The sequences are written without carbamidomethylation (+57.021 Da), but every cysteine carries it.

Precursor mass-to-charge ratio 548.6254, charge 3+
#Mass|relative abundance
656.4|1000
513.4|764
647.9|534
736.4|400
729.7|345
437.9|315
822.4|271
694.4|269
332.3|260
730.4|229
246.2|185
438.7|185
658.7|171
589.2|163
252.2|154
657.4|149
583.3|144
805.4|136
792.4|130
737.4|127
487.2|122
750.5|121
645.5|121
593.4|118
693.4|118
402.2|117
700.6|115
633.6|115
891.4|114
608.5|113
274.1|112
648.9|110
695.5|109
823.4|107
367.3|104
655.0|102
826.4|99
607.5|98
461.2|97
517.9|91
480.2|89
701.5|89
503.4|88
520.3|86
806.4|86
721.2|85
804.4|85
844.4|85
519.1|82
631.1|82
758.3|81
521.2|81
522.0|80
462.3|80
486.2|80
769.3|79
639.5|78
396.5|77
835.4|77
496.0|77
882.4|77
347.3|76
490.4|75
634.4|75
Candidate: QGFPNR(+10)VVFQEFR(+10)
Confidence in the match: 0.99
Matched intensity: 28%
Bonds covered: 7 of 12
Source protein: Myosin-9 (MYH9, P35579)
Protein's organism: Homo sapiens
Fragment annotation: {"y2": 332.3, "y10(3+)": 437.9, "y3": 461.2, "y4": 589.2, "y10(2+)": 656.4, "y11(2+)": 729.7, "y5": 736.4, "y5+i": 737.4, "y6": 835.4}

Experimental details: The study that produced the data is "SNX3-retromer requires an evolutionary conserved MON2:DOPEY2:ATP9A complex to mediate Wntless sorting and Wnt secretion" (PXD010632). Sample species: Homo sapiens. Sample conditions: strain: RPE-1; material: cell lysate; extract: GFP nanotrap immunoprecipitation; silac channels: GFP (light), GFP-SNX3 (medium), GFP-SNX12 (heavy). Proteins were proteolysed with trypsin. Tandem mass spectra were obtained on LTQ Orbitrap Velos by means of CID fragmentation. Fragment masses are of low resolution, good to about 0.5 m/z.